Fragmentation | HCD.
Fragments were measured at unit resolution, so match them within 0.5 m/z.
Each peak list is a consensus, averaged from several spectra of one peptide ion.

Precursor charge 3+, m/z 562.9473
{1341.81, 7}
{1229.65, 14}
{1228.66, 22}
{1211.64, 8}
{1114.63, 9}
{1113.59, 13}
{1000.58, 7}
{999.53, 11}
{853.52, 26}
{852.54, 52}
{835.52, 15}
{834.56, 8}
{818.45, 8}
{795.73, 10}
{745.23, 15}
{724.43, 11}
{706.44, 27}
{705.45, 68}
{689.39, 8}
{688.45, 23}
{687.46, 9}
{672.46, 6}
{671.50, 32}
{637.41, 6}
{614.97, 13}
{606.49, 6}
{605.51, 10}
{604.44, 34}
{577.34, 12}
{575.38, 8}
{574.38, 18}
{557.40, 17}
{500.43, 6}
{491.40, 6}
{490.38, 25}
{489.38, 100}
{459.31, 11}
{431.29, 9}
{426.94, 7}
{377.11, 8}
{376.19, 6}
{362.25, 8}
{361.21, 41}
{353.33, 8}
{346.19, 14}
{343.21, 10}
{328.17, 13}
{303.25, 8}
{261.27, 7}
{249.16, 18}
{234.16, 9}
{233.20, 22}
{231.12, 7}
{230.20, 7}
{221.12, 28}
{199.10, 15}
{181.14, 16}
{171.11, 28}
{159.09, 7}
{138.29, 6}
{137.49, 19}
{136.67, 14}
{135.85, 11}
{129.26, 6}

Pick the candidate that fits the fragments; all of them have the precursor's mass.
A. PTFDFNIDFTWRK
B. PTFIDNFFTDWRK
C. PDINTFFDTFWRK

Option B. Series b and y, matched ions: 11 for A, 23 for B and 9 for C.

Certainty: confident, 99%
Labelled peaks:
489.38	y3
705.45	y5
852.54	y6
604.44	y4
671.50	y10++
171.11	a2
706.44	y5 iso1
853.52	y6 iso1
490.38	y3 iso1
688.45	b6
1228.66	y9
574.38	b5
181.14	b2-H2O
835.52	b7
745.23	y11++
199.10	b2
346.19	b3
1229.65	y9 iso1
614.97	y9++
328.17	b3-H2O or y7-H2O+++
1113.59	y8
999.53	y7
459.31	b4
605.51	y4 iso1
795.73	y12++
687.46	y5-H2O
1114.63	y8 iso1
689.39	b6 iso1
818.45	b7-NH3
303.25	y2
1211.64	y9-NH3
575.38	b5 iso1
353.33	y5++
426.94	y6++
1000.58	y7 iso1
230.20	b4++
159.09	imm(W)
1341.81	y10
129.26	y1-H2O
500.43	y7++